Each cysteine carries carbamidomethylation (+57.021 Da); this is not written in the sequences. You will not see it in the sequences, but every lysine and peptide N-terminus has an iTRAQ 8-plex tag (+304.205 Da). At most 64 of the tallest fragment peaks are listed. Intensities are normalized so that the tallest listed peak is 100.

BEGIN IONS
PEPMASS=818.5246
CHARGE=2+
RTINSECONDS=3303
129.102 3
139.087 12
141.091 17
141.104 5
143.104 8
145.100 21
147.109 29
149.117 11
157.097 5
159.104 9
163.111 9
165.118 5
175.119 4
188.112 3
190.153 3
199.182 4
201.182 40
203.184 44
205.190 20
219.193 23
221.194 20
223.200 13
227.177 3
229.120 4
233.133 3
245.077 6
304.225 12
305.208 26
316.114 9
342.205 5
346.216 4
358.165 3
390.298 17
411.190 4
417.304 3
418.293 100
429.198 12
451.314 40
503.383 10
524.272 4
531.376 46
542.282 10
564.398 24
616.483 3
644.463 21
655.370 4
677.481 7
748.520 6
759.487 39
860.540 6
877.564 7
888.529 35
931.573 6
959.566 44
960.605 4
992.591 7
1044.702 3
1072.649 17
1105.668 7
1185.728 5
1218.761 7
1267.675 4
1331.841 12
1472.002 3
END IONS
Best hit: LLLDEAILK
Assignment confidence: near certain
Other contenders: none
Modifications: only the fixed ones
Matched intensity: 53%
Bond coverage: 8 of 8
Residues whose order the peaks leave open: none
Peaks accounted for: 245.077 int DE; 316.114 int DEA; 390.298 a1; 418.293 b1; 429.198 int LDEA; 451.314 y1; 503.383 a2; 531.376 b2; 564.398 y2; 644.463 b3; 677.481 y3; 748.520 y4; 759.487 b4; 860.540 y5-NH3; 877.564 y5; 888.529 b5; 931.573 a6; 959.566 b6; 992.591 y6; 1072.649 b7; 1105.668 y7; 1185.728 b8; 1218.761 y8

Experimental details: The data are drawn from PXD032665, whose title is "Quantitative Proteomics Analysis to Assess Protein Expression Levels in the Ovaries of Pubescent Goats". The sample derives from Capra hircus. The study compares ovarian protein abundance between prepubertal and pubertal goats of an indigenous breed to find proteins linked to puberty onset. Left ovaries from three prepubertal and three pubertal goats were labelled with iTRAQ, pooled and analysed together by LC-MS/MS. Sample details: strain: Anhui white goat; material: ovary; itraq mix: prepubertal and pubertal ovaries. Proteins were subjected to digestion with trypsin. The peptides were measured on Q Exactive HF.